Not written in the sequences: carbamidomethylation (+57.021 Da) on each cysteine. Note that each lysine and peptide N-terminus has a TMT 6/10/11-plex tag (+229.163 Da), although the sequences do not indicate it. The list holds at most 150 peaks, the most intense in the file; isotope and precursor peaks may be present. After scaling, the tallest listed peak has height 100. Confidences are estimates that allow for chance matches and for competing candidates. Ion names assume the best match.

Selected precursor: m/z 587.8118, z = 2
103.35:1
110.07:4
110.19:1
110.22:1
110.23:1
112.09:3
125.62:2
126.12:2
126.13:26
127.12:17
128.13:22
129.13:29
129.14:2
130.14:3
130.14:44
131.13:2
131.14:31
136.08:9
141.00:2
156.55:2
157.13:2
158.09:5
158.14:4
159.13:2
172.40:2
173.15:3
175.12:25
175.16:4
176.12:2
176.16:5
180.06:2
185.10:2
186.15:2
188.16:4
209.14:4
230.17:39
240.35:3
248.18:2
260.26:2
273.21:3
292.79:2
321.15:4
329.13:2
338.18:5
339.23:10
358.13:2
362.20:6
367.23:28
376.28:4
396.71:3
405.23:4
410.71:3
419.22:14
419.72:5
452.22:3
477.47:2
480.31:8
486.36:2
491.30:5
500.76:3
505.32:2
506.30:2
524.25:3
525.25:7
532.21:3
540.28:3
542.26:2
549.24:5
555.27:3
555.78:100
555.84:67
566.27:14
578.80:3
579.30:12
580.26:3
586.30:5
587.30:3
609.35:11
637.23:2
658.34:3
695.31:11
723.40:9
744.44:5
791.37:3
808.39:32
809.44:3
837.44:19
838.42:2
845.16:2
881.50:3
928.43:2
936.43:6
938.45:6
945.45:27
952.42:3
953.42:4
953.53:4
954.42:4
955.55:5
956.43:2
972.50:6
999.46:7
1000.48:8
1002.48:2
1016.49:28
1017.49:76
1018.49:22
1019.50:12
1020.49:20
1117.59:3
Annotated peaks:
- y1 +R, 175.12
- y2 +Y, 338.18
- y3 +N, 452.22
- y4 +N, 566.27
- y5 +E, 695.31
- y6 +L, 808.39
- b1 +H, 367.23
- b2 +L, 480.31
- b3 +E, 609.35
- b4 +N, 723.40
- b4 2+, 362.20
- b5 +N, 837.44
- b5 2+, 419.22
- b6 2+ +Y, 500.76
- y1-NH3, 158.09
- y2-NH3, 321.15
- y4-NH3, 549.24
- y6-NH3, 791.37
- b5-NH3 2+, 410.71
- a1, 339.23
- precursor-H2O 2+, 578.80
- precursor-NH3 2+, 579.30
- int ENN, 358.13
- imm. H, 110.07
- imm. R-NH3, 112.09
- imm. Y, 136.08
- cleaved tag, 230.17
- reporter ion, 126.12
- reporter ion, 126.13
- reporter ion, 127.12
- reporter ion, 128.13
- reporter ion, 129.13
- reporter ion, 129.14
- reporter ion, 130.14
- reporter ion, 130.14
- reporter ion, 131.13
- reporter ion, 131.14
- y1 13C, 176.12
Possible identities: {"HLENNYR": "confident"}
Elemental formula: C48[13C]4H80N15[15N]O15
Theoretical neutral mass: 1173.6094 Da
Error: -0.3 ppm
From protein: Lysophosphatidylglycerol acyltransferase 1 (LPGAT1, A0ABI7W739)
Organism: Felis catus
Measured neutral mass: 1173.609 Da
Residues whose order the peaks leave open: none

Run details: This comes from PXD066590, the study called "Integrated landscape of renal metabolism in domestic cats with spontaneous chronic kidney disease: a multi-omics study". Sample: Felis catus. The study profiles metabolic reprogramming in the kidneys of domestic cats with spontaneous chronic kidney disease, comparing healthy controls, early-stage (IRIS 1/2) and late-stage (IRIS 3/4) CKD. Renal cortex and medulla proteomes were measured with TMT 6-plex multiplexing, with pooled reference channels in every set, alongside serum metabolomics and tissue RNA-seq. Sample conditions: material: kidney cortex. The digestion used trypsin. The peptides were measured on Orbitrap Fusion Lumos.